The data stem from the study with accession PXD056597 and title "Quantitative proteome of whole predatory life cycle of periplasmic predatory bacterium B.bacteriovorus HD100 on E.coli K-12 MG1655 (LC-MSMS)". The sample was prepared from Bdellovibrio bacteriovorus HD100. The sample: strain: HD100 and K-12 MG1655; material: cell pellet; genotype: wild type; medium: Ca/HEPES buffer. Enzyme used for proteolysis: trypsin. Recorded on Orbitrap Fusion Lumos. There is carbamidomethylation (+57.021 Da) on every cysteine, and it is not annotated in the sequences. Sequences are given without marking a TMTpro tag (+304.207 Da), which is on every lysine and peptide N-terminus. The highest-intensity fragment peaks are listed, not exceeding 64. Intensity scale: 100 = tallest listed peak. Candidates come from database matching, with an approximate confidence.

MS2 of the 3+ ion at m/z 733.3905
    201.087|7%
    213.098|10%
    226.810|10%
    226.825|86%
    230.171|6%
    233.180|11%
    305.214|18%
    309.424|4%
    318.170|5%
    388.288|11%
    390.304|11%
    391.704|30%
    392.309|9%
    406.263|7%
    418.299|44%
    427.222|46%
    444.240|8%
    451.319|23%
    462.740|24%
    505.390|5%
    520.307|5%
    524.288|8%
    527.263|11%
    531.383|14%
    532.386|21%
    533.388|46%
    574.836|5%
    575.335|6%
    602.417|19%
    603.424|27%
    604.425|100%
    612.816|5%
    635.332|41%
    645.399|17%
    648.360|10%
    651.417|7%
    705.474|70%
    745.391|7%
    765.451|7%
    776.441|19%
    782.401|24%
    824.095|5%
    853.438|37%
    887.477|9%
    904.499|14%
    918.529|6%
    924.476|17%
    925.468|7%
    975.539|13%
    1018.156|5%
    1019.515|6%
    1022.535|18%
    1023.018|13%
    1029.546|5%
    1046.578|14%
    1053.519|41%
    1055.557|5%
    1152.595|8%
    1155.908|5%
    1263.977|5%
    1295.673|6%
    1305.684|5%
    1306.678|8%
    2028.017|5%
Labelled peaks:
m/z 213.098: y2 +GH
m/z 645.399: y3 +K
m/z 776.441: y4 +M
m/z 904.499: y5 +Q
m/z 975.539: y6 +A
m/z 1046.578: y7 +A
m/z 406.263: b1 +T
m/z 520.307: b2 +N
m/z 635.332: b3 +D
m/z 782.401: b4 +F
m/z 853.438: b5 +A
m/z 924.476: b6 +A
m/z 1053.519: b7 +E
m/z 1152.595: b8 +V
m/z 887.477: y5-NH3
m/z 444.240: y5-NH3²⁺
m/z 1029.546: y7-NH3
m/z 305.214: cleaved tag
Possible sequences: {"TNDFAAEVAAQMKGH": "99%"}
Chemical formula: C83[13C]14H154N22[15N]4O29S
Precursor mass error: +2.3 ppm
Explained intensity: 28%
Cleavages seen: 13 of 14
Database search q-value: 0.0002
Protein: Elongation factor Ts (tsf, P61331)
Location: 294-308
Protein's organism: Bdellovibrio bacteriovorus